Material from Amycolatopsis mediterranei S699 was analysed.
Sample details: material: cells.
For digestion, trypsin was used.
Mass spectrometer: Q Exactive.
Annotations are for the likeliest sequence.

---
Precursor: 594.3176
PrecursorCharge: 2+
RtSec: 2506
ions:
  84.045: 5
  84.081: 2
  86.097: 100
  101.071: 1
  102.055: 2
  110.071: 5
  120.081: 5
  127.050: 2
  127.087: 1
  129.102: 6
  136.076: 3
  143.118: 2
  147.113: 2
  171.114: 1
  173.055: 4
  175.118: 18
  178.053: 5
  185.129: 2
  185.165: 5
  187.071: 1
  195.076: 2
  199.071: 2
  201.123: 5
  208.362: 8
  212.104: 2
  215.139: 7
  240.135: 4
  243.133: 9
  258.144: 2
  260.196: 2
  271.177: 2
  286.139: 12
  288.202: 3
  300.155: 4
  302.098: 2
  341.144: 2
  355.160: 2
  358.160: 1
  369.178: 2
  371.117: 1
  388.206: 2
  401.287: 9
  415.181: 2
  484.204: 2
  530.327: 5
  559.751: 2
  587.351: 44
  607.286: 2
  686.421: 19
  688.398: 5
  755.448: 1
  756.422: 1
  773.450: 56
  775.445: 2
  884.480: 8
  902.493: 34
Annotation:
- y1, 175.118
- y2, 288.202
- y3, 401.287
- y4, 530.327
- y5, 587.351
- y6, 686.421
- y7, 773.450
- y8, 902.493
- b2, 173.055
- b3, 286.139
- b4, 415.181
- y2-17, 271.177
- y7-18, 755.448
- y7-17, 756.422
- y8-18, 884.480
- b5-18, 484.204
- a3, 258.144
- internal GE, 187.071
- internal IE-28, 215.139
- internal IE, 243.133
- internal GEI, 300.155
- internal DIE, 358.160
- E-18 immonium, 84.045
- L/I immonium, 86.097
- E immonium, 102.055
Rank 1: GDIESVGEIIR
Certainty: 0.99
Theoretical neutral mass: 1186.6194 Da
Share of listed intensity explained: 80%
Bonds covered: 9 of 10
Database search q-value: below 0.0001
From protein: Peptidase S10, serine carboxypeptidase (RAM_42055, A0A9R0P5T1)
Position in protein: 169-179
Species: Amycolatopsis mediterranei
Neutral mass: 1186.621 Da
Residues the ladder does not order: G1-D2